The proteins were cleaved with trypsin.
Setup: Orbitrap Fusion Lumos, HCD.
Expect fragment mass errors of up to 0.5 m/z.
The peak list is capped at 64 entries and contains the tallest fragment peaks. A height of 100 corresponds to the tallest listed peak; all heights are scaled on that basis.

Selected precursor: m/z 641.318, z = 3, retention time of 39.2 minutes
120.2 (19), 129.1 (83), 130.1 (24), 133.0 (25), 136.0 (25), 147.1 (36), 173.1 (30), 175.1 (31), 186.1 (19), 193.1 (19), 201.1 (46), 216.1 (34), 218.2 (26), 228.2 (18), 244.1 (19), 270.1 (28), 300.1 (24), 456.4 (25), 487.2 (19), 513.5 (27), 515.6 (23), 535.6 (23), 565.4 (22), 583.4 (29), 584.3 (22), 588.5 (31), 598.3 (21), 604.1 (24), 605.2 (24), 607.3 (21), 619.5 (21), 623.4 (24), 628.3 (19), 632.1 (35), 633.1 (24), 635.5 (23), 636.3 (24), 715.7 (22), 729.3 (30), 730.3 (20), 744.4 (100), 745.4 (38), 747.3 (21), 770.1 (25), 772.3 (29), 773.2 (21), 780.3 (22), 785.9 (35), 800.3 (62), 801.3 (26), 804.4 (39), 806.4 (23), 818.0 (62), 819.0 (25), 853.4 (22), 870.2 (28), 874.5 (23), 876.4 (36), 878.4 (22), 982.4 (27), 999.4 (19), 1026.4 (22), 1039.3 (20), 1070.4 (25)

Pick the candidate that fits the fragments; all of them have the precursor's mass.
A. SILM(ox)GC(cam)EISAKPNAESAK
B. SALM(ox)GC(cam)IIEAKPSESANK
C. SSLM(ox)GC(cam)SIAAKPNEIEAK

C fits best. Matched b and y ions stand at 7 for A, 3 for B and 12 for C.

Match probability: 99%
Identified fragments: {"129.1": "y1-H2O", "147.1": "y1", "175.1": "b2", "218.2": "y2", "270.1": "b3-H2O", "583.4": "y11-H2O^2+ or y16^3+", "635.5": "parent-H2O^3+", "636.3": "y12^2+", "744.4": "y14^2+", "800.3": "y7", "801.3": "y7 isotope", "818.0": "y15^2+", "874.5": "y16^2+", "999.4": "y9", "1070.4": "y10"}